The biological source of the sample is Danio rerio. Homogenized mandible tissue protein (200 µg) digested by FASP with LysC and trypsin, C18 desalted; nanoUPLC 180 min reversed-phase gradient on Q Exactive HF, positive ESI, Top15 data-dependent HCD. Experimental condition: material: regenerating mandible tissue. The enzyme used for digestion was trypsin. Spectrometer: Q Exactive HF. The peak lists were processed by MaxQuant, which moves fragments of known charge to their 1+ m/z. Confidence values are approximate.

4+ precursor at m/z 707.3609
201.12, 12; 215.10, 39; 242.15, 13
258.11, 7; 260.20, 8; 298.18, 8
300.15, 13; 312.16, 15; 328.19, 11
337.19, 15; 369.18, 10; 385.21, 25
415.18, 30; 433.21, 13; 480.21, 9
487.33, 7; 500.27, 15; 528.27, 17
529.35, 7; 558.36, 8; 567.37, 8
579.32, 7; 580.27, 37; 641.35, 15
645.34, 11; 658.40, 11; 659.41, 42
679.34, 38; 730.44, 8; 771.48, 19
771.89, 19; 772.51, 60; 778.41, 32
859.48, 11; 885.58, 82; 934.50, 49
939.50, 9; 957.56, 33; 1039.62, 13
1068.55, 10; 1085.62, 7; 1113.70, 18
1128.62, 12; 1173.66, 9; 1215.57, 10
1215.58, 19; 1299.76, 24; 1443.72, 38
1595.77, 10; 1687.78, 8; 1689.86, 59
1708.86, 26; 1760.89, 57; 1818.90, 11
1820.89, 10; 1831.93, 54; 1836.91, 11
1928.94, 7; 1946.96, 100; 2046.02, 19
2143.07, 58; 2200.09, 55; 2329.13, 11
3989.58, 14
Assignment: DVLGIEGPVDAAFVC[+57.0215]EDHHVVH[+57.0215]IIK
Estimated confidence: tentative, 55%
Also possible: DVLGIEGPVDAAFVC[+57.0215]EDH[+57.0215]HVVHIIK, doubtful, 10%; DVLGIEGPVDAAFVC[+57.0215]EDHH[+57.0215]VVHIIK, doubtful, 10%
Precursor neutral mass: 2825.414 Da
Peak identities (best match):
201.12, 12 ?; 215.10, 39 b2+; 242.15, 13 ?
258.11, 7 DAA internal; 260.20, 8 y2+; 298.18, 8 ?
300.15, 13 GIE internal; 312.16, 15 PVD internal; 328.19, 11 b3+
337.19, 15 ?; 369.18, 10 GPVD internal; 385.21, 25 b4+
415.18, 30 ?; 433.21, 13 ?; 480.21, 9 ?
487.33, 7 ?; 500.27, 15 ?; 528.27, 17 ?
529.35, 7 ?; 558.36, 8 ?; 567.37, 8 y4+
579.32, 7 ?; 580.27, 37 ?; 641.35, 15 ?
645.34, 11 ?; 658.40, 11 ?; 659.41, 42 ?
679.34, 38 ?; 730.44, 8 ?; 771.48, 19 ?
771.89, 19 y12++; 772.51, 60 ?; 778.41, 32 ?
859.48, 11 ?; 885.58, 82 ?; 934.50, 49 ?
939.50, 9 ?; 957.56, 33 ?; 1039.62, 13 y8+
1068.55, 10 ?; 1085.62, 7 ?; 1113.70, 18 ?
1128.62, 12 ?; 1173.66, 9 ?; 1215.57, 10 ?
1215.58, 19 ?; 1299.76, 24 ?; 1443.72, 38 y11+
1595.77, 10 ?; 1687.78, 8 ?; 1689.86, 59 y13+
1708.86, 26 ?; 1760.89, 57 y14+; 1818.90, 11 ?
1820.89, 10 ?; 1831.93, 54 y15+; 1836.91, 11 ?
1928.94, 7 y16-H2O+; 1946.96, 100 y16+; 2046.02, 19 y17+
2143.07, 58 y18+; 2200.09, 55 y19+; 2329.13, 11 y20+
3989.58, 14 ?